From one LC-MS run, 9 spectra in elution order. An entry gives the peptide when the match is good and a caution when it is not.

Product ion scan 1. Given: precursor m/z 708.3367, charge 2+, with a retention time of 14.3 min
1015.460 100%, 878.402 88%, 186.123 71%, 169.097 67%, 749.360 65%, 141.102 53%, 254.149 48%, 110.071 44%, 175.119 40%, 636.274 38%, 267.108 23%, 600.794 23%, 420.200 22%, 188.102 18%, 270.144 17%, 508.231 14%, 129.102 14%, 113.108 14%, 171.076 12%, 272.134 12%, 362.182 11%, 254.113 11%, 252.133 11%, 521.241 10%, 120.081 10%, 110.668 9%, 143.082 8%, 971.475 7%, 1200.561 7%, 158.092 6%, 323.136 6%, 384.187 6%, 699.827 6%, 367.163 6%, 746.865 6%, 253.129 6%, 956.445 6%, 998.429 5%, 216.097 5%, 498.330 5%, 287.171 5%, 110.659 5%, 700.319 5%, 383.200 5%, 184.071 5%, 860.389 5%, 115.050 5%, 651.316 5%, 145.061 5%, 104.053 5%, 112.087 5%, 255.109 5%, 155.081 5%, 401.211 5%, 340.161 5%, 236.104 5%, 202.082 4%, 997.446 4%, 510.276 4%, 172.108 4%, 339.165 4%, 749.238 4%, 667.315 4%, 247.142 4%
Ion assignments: 175.119 -> y1+; 420.200 -> y3+; 636.274 -> y5+; 749.360 -> y6+; 878.402 -> y7+; 1015.460 -> y8+; 508.231 -> y8++; 600.794 -> y9++; 651.316 -> y10++; 216.097 -> b2+; 401.211 -> b3+; 667.315 -> b5+; 158.092 -> y1-NH3+; 272.134 -> y2-NH3+; 860.389 -> y7-H2O+; 997.446 -> y8-H2O+; 998.429 -> y8-NH3+; 383.200 -> b3-H2O+; 384.187 -> b3-NH3+; 521.241 -> b4-NH3+; 188.102 -> a2+; 699.827 -> precursor-NH3++; 267.108 -> internal HE; 287.171 -> internal TK(cam); 104.053 -> imm. M; 110.071 -> imm. H; 112.087 -> imm. R-NH3
Proposed sequence: NTK(cam)HEISEMNR
Match confidence: highly likely, 90%
Molecular formula: C56H94N20O21S | Calculated monoisotopic mass: 1414.6623 Da

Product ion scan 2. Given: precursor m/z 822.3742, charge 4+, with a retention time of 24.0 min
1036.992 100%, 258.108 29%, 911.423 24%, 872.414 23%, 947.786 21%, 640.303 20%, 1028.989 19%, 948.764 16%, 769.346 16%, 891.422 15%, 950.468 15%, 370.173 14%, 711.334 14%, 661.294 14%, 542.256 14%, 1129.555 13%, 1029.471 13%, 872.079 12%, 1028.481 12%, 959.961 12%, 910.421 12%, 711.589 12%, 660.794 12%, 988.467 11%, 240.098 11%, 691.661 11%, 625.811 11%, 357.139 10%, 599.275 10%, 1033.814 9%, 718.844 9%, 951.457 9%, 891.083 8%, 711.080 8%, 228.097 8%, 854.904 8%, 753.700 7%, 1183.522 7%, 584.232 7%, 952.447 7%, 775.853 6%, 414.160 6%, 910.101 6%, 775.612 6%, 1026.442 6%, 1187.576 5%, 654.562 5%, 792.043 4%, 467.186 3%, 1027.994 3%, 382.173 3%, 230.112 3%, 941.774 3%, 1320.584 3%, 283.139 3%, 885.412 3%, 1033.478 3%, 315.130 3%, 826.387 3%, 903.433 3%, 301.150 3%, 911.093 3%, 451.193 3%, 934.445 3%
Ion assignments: 950.468 -> y10+; 625.811 -> y13++; 718.844 -> y15++; 826.387 -> y17++; 854.904 -> y18++; 911.423 -> y19++; 959.961 -> y20++; 640.303 -> y20+++; 988.467 -> y21++; 1036.992 -> y22++; 691.661 -> y22+++; 1129.555 -> y24++; 872.079 -> y28+++; 891.083 -> y29+++; 910.101 -> y30+++; 951.457 -> y20-NH3++; 1027.994 -> y22-H2O++; 1028.481 -> y22-NH3++; 240.098 -> internal P(ox)GS-H2O; 258.108 -> internal P(ox)GS; 301.150 -> internal DGK; 315.130 -> internal QGE; 357.139 -> internal PGSD; 414.160 -> internal PGSDG; 542.256 -> internal PGSDGK; 872.414 -> y28+++ 13C; 891.422 -> y29+++ 13C; 1028.989 -> y22-NH3++ 13C
Proposed sequence: GM(ox)P(ox)GSPGGPGSDGKPGPP(ox)GSQGESGRP(ox)GPP(ox)GPSGPR
Match confidence: less likely, 15%
Next best: GMP(ox)GSP(ox)GGPGSDGKPGPP(ox)GSQGESGRP(ox)GP(ox)PGPSGPR (less likely, 10%); GMP(ox)GSPGGP(ox)GSDGKPGPP(ox)GSQGESGRP(ox)GP(ox)PGPSGPR (less likely, 10%)
Positional isomers that this scan does not fully resolve.

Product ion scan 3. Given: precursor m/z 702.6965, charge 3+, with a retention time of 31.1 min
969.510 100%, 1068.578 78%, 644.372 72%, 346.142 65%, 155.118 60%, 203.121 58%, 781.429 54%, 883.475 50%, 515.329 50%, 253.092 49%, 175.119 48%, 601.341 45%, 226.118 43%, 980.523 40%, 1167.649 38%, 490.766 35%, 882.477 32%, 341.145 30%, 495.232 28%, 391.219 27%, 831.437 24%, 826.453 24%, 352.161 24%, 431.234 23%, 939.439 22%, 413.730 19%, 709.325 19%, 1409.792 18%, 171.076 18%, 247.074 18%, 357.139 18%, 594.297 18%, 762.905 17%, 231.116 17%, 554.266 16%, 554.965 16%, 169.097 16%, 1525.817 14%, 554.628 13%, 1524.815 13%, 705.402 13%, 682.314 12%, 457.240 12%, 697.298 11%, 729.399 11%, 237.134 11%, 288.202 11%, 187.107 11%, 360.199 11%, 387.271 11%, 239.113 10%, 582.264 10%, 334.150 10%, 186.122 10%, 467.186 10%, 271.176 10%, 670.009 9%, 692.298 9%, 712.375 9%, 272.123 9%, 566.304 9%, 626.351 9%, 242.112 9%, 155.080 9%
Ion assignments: 175.119 -> y1+; 288.202 -> y2+; 387.271 -> y3+; 515.329 -> y4+; 644.372 -> y5+; 781.429 -> y6+; 391.219 -> y6++; 882.477 -> y7+; 969.510 -> y8+; 1068.578 -> y9+; 1167.649 -> y10+; 1409.792 -> y12+; 705.402 -> y12++; 1524.815 -> y13+; 762.905 -> y13++; 831.437 -> y14++; 231.116 -> b2+; 346.142 -> b3+; 582.264 -> b5+; 697.298 -> b6+; 939.439 -> b8+; 271.176 -> y2-NH3+; 203.121 -> a2+; 169.097 -> internal VS-H2O; 187.107 -> internal VS; 237.134 -> internal VH; 239.113 -> internal TH; 247.074 -> internal MD; 253.092 -> internal HD; 352.161 -> internal DVH; 457.240 -> internal DGK(cam)V; 467.186 -> internal DVHD; 495.232 -> internal HDGK(cam); 1525.817 -> y13+ 13C
Proposed sequence: VMDVHDGK(cam)VVSTHEQVLR
Match confidence: more likely than not, 75%

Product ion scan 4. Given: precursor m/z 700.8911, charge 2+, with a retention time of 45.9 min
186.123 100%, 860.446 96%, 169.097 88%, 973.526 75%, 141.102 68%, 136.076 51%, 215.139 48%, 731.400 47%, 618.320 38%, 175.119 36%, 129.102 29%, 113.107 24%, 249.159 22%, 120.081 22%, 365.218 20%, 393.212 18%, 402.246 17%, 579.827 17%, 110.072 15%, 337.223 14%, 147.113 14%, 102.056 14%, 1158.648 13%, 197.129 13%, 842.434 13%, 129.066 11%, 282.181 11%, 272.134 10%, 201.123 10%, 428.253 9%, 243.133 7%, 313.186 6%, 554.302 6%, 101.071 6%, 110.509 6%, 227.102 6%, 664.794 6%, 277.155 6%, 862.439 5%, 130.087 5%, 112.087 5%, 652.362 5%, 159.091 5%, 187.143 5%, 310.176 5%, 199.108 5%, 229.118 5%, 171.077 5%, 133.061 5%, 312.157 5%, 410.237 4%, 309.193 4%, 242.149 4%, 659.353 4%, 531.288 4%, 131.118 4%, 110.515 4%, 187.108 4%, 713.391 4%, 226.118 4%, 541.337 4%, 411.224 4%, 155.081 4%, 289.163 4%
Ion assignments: 175.119 -> y1+; 289.163 -> y2+; 402.246 -> y3+; 531.288 -> y4+; 618.320 -> y5+; 731.400 -> y6+; 860.446 -> y7+; 973.526 -> y8+; 1158.648 -> y9+; 579.827 -> y9++; 243.133 -> b2+; 428.253 -> b3+; 541.337 -> b4+; 272.134 -> y2-NH3+; 713.391 -> y6-H2O+; 842.434 -> y7-H2O+; 410.237 -> b3-H2O+; 411.224 -> b3-NH3+; 652.362 -> b5-H2O+; 102.056 -> a1+; 215.139 -> a2+; 201.123 -> internal IS; 112.087 -> imm. R-NH3
Proposed sequence: EIK(cam)IEISELNR
Match confidence: highly likely, 90%
Molecular formula: C60H105N17O21 | Calculated monoisotopic mass: 1399.7671 Da

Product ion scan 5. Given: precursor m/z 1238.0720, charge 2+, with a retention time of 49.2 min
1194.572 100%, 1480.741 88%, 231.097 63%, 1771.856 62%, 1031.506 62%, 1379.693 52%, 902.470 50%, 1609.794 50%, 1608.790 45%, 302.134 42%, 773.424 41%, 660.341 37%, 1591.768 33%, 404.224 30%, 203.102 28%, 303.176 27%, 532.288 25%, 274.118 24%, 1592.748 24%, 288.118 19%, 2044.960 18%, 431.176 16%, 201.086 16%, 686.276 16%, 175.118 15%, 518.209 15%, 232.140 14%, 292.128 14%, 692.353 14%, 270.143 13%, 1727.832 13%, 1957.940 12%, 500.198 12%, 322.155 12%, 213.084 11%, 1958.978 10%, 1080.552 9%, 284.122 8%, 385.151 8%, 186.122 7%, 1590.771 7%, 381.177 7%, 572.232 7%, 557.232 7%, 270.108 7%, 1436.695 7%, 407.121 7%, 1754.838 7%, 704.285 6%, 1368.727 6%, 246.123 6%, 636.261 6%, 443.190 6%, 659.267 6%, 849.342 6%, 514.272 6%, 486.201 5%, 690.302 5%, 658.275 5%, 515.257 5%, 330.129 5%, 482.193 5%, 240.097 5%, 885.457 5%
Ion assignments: 175.118 -> y1+; 232.140 -> y2+; 303.176 -> y3+; 404.224 -> y4+; 532.288 -> y5+; 660.341 -> y6+; 773.424 -> y7+; 902.470 -> y8+; 1031.506 -> y9+; 1194.572 -> y10+; 1379.693 -> y11+; 1480.741 -> y12+; 1608.790 -> y13+; 1771.856 -> y14+; 1957.940 -> y15+; 2044.960 -> y16+; 231.097 -> b2+; 302.134 -> b3+; 431.176 -> b4+; 518.209 -> b5+; 704.285 -> b6+; 514.272 -> y5-H2O+; 515.257 -> y5-NH3+; 1590.771 -> y13-H2O+; 1591.768 -> y13-NH3+; 1754.838 -> y14-NH3+; 213.084 -> b2-H2O+; 284.122 -> b3-H2O+; 500.198 -> b5-H2O+; 686.276 -> b6-H2O+; 849.342 -> b7-H2O+; 203.102 -> a2+; 201.086 -> internal EA; 246.123 -> internal SW-CO; 270.108 -> internal AES-H2O; 274.118 -> internal SW; 288.118 -> internal AES; 292.128 -> internal YQ; 330.129 -> internal EAE; 1609.794 -> y13+ 13C
Proposed sequence: TEAESWYQTK(cam)YEELQQTAGR
Match confidence: highly likely, 90%
Molecular formula: C107H159N29O39 | Calculated monoisotopic mass: 2474.1350 Da

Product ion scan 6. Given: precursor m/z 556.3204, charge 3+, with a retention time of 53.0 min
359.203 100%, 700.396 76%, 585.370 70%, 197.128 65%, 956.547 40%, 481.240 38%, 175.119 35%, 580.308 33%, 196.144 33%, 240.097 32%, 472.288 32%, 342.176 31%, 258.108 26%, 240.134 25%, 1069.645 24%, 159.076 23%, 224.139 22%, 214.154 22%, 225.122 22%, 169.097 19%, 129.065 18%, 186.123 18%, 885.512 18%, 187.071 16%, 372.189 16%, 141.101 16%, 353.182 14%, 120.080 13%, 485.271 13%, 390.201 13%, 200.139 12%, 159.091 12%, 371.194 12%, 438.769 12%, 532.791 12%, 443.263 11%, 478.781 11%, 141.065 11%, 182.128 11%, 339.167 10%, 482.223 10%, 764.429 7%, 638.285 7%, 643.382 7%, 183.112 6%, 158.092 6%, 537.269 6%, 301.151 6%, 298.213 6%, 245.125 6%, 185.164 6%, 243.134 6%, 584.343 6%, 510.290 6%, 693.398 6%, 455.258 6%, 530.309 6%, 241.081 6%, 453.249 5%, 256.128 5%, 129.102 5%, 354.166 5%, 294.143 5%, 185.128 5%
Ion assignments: 175.119 -> y1+; 359.203 -> y3+; 472.288 -> y4+; 585.370 -> y5+; 700.396 -> y6+; 885.512 -> y7+; 443.263 -> y7++; 956.547 -> y8+; 478.781 -> y8++; 1069.645 -> y9+; 371.194 -> b3+; 158.092 -> y1-NH3+; 245.125 -> y2-NH3+; 342.176 -> y3-NH3+; 455.258 -> y4-NH3+; 224.139 -> b2-H2O+; 225.122 -> b2-NH3+; 353.182 -> b3-H2O+; 354.166 -> b3-NH3+; 481.240 -> b4-H2O+; 482.223 -> b4-NH3+; 580.308 -> b5-H2O+; 693.398 -> b6-H2O+; 764.429 -> b7-H2O+; 532.791 -> b9-H2O++; 214.154 -> a2+; 185.128 -> internal IA; 240.097 -> internal EQ-H2O; 243.134 -> internal LE; 258.108 -> internal EQ; 301.151 -> internal K(cam)D; 372.189 -> internal AK(cam)D; 485.271 -> internal IAK(cam)D
Proposed sequence: QLEQVIAK(cam)DLLPSR
Match confidence: highly likely, 90%
Molecular formula: C73H127N21O23 | Calculated monoisotopic mass: 1665.9414 Da

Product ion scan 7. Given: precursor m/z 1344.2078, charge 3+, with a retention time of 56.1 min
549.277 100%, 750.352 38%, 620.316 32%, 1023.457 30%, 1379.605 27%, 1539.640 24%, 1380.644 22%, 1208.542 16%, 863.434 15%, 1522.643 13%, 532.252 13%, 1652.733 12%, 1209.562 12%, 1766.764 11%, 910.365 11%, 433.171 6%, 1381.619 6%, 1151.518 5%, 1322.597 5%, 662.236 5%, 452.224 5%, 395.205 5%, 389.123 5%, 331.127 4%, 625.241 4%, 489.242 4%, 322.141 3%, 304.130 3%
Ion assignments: none
Proposed sequence: no reliable match

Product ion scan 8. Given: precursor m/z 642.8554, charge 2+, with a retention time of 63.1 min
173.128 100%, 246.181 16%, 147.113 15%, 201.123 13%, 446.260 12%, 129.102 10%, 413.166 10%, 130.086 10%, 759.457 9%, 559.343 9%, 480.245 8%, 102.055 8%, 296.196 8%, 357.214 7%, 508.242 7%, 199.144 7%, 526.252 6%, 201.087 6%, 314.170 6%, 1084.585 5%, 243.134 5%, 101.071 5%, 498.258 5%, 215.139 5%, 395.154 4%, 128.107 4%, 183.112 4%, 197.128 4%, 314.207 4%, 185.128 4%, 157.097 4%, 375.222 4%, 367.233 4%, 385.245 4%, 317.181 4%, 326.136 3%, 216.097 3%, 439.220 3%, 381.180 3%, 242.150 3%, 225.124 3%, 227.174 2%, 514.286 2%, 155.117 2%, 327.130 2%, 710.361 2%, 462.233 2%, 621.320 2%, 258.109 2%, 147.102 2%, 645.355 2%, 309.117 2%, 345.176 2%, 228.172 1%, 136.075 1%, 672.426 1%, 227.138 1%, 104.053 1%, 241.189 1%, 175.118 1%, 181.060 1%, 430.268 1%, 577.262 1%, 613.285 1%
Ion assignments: 147.113 -> y1+; 246.181 -> y2+; 375.222 -> y3+; 446.260 -> y4+; 559.343 -> y5+; 672.426 -> y6+; 759.457 -> y7+; 1084.585 -> y10+; 201.123 -> b2+; 526.252 -> b5+; 613.285 -> b6+; 129.102 -> y1-H2O+; 130.086 -> y1-NH3+; 228.172 -> y2-H2O+; 357.214 -> y3-H2O+; 183.112 -> b2-H2O+; 508.242 -> b5-H2O+; 173.128 -> a2+; 498.258 -> a5+; 185.128 -> internal IA; 201.087 -> internal AE; 227.174 -> internal II; 296.196 -> internal SII-H2O; 314.170 -> internal IAE; 314.207 -> internal SII; 326.136 -> internal D(-h2o)LD; 385.245 -> internal SIIA; 413.166 -> internal D(-h2o)LDS; 439.220 -> internal LD(-h2o)LD; 102.055 -> imm. E
Proposed sequence: SLD(-h2o)LDSIIAEVK
Match confidence: about even, 40%
Next best: SLDLD(-h2o)SIIAEVK (less likely, 35%); SLD(-h2o)DLSIIAEVK (less likely, 10%)

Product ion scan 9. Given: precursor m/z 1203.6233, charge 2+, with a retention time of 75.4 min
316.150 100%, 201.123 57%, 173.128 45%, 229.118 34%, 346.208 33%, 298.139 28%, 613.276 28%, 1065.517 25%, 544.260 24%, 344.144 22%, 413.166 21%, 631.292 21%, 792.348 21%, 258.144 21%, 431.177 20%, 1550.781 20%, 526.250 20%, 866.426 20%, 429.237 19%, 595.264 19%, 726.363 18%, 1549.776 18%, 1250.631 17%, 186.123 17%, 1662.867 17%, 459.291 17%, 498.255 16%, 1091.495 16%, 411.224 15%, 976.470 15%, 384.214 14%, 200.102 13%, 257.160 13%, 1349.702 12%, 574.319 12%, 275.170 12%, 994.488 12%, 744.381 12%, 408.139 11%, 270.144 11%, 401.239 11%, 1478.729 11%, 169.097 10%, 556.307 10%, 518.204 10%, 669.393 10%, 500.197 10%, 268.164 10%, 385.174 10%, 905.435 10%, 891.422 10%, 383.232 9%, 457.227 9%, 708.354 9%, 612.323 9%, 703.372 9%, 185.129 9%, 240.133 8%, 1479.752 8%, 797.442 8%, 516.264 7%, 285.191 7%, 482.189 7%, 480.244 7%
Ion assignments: 275.170 -> y2+; 346.208 -> y3+; 459.291 -> y4+; 574.319 -> y5+; 866.426 -> y7+; 994.488 -> y8+; 1065.517 -> y9+; 1250.631 -> y10+; 1349.702 -> y11+; 1478.729 -> y12+; 1549.776 -> y13+; 1662.867 -> y14+; 201.123 -> b2+; 316.150 -> b3+; 429.237 -> b4+; 544.260 -> b5+; 631.292 -> b6+; 744.381 -> b7+; 257.160 -> y2-H2O+; 258.144 -> y2-NH3+; 556.307 -> y5-H2O+; 976.470 -> y8-H2O+; 298.139 -> b3-H2O+; 411.224 -> b4-H2O+; 526.250 -> b5-H2O+; 613.276 -> b6-H2O+; 726.363 -> b7-H2O+; 173.128 -> a2+; 401.239 -> a4+; 516.264 -> a5+; 185.129 -> internal IA; 200.102 -> internal AQ; 229.118 -> internal LD; 285.191 -> internal VK(cam); 344.144 -> internal DLD; 408.139 -> internal YED; 431.177 -> internal DLDS; 457.227 -> internal LDLD; 1550.781 -> y13+ 13C
Proposed sequence: SLDLDSIIAEVK(cam)AQYEDIAQK
Match confidence: highly likely, 90%
Molecular formula: C105H172N26O38 | Calculated monoisotopic mass: 2405.2326 Da

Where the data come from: organism=Homo sapiens. The study examines how intrinsic aging and photoaging change the proteomic composition of the human dermal extracellular matrix. Skin from six donors in two groups (likely young and aged) was sampled at the hip, the inner arm (sun-protected) and the forearm (sun-exposed). Each sample was split into sequential cellular, soluble ECM and insoluble ECM fractions, which were analysed separately. Conditions of this sample: material: skin, inner arm (sun-protected). enzyme=trypsin. Measured on LTQ Orbitrap Velos.